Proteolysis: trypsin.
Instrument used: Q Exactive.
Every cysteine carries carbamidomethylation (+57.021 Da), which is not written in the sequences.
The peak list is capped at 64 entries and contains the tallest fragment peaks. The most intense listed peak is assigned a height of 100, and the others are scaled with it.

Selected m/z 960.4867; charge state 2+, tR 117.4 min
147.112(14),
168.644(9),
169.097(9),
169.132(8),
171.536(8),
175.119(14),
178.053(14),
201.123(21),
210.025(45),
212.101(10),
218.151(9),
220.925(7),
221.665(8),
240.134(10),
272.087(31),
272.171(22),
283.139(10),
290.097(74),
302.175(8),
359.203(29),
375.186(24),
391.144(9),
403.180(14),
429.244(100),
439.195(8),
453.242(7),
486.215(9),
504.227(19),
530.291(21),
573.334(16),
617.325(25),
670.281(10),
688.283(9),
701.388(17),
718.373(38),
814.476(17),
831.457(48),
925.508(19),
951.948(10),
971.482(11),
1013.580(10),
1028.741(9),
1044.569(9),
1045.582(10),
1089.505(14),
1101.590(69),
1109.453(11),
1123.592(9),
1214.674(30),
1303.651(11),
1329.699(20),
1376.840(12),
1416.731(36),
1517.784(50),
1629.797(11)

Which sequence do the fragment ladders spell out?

The neutral mass calculated from the precursor m/z 960.4867 and charge 2+ is 1918.959 Da.

y fragments, read from the C-terminus, starting with one water and one proton (19.018):
y1 147.112: +128.094 = K
y2 218.151: +71.039 = A
y4 429.244: +211.093 = perhaps N + P (order unknown)
y5 530.291: +101.047 = T
y6 617.325: +87.034 = S
y7 718.373: +101.048 = T
y8 831.457: +113.084 = L/I
y10 1044.569: +213.112 = perhaps G + R, or N + V (order unknown)
y11 1101.590: +57.021 = G
y12 1214.674: +113.084 = L/I
y13 1329.699: +115.025 = D
y14 1416.731: +87.032 = S
y15 1517.784: +101.053 = T
Taking the last y ion from MH+ leaves 402.18 = an unresolved gap

b fragments, read from the N-terminus, starting with one proton (1.007):
b 290.097: +289.090 = perhaps C(+57.02) + E (order unknown)
b 403.180: +113.083 = L/I
b 504.227: +101.047 = T
b 1089.505: +585.278 = an unresolved gap
b 1303.651: +214.146 = perhaps L/I + T (order unknown)

These singly charged ions give only part of the sequence: [289.090 Da]LTSDLG[213.112 Da]LTST[211.093 Da]AK. L is written for L/I.

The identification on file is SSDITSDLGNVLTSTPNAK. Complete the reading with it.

289.090 Da is SSD, whose residues add up to 289.091.
213.112 Da is NV, whose residues add up to 213.111.
211.093 Da is PN, whose residues add up to 211.096.
Whole peptide: calculated 1918.948 Da, measured 1918.959.

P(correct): 0.90
Peak assignments: 147.112 is y1, 201.123 is y2-NH3, 212.101 is int PN, 218.151 is y2, 272.087 is b3-H2O, 283.139 is int PNA, 290.097 is b3, 375.186 is a4, 403.180 is b4, 429.244 is y4, 486.215 is b5-H2O, 504.227 is b5, 530.291 is y5, 617.325 is y6, 688.283 is b7-H2O, 718.373 is y7, 831.457 is y8, 1044.569 is y10, 1089.505 is b11, 1101.590 is y11, 1214.674 is y12, 1303.651 is b13, 1329.699 is y13, 1416.731 is y14, 1517.784 is y15